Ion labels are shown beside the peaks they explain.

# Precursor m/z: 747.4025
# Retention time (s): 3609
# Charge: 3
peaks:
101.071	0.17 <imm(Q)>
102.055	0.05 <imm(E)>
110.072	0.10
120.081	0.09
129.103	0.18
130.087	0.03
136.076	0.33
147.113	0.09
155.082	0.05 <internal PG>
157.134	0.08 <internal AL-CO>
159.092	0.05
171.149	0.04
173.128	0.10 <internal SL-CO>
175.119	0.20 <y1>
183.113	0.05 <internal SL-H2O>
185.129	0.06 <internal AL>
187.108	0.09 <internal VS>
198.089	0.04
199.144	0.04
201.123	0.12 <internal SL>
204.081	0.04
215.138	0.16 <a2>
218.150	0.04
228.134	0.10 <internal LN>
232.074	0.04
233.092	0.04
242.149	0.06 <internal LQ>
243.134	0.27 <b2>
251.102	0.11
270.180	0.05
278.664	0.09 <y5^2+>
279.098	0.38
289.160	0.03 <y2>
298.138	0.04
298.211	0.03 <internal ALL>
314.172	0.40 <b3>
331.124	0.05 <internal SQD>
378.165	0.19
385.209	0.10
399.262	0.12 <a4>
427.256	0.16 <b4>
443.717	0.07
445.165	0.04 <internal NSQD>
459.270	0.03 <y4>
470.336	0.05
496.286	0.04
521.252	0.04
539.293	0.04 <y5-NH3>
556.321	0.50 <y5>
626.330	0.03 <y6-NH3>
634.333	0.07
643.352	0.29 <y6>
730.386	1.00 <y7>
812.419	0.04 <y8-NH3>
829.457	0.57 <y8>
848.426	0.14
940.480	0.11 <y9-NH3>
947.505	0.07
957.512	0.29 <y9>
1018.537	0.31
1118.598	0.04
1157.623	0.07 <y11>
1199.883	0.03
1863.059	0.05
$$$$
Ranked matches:
  LEALLNSQDVSLQVSSPGINR [0.99]
Calculated mass: 2239.1808 Da
Backbone bonds with an ion: 12 of 20
Measured neutral mass: 2239.186 Da

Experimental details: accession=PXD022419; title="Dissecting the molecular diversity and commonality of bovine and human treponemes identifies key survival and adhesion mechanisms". Recorded for this sample: material: cell pellet. The protein sample was treated with trypsin for digestion. The instrument used was Q Exactive.